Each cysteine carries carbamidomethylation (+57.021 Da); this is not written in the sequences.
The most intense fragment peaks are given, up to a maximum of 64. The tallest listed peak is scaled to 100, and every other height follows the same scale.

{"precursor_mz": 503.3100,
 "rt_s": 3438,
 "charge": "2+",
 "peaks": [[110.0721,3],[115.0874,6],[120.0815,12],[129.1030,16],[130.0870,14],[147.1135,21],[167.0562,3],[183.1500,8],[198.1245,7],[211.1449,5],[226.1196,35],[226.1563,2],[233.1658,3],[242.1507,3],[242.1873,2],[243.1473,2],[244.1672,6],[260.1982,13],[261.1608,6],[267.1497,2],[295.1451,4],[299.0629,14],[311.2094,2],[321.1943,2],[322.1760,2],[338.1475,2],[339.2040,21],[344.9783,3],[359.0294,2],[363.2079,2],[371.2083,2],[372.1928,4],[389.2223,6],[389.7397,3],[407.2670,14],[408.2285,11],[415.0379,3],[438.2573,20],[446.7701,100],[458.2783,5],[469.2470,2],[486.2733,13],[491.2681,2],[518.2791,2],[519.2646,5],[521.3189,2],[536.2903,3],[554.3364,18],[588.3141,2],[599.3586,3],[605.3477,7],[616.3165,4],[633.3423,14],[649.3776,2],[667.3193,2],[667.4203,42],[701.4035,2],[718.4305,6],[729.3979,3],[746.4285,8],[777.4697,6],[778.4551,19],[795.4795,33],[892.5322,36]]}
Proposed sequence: IPQLFFLK
Certainty: 90%
Competing matches: n/a
Modified residues: none | Elemental formula: C52H80N10O10 | Error: -0.4 ppm | Neutral mass: 1004.605 Da | Order taken from the database: none
Marked peaks: 120.0815 F immonium, 129.1030 y(1)-H2O, 130.0870 y(1)-NH3, 147.1135 y(1), 183.1500 a(2), 198.1245 internal-PQ-CO, 211.1449 b(2), 226.1196 internal-PQ, 233.1658 internal-LF-CO, 242.1507 internal-QL, 242.1873 y(2)-H2O, 260.1982 y(2), 261.1608 internal-LF, 267.1497 internal-FF-CO, 295.1451 internal-FF, 311.2094 a(3), 321.1943 b(3)-H2O, 322.1760 b(3)-NH3, 339.2040 b(3), 389.2223 internal-QLF, 407.2670 y(3), 408.2285 internal-LFF, 438.2573 y(7)-NH3^2, 446.7701 y(7)^2, 486.2733 internal-PQLF, 536.2903 internal-QLFF, 554.3364 y(4), 599.3586 b(5), 633.3423 internal-PQLFF, 667.4203 y(5), 718.4305 a(6), 729.3979 b(6)-NH3, 746.4285 b(6), 778.4551 y(6)-NH3, 795.4795 y(6), 892.5322 y(7)

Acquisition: This one is from Homo sapiens. Fragmentation technique: HCD.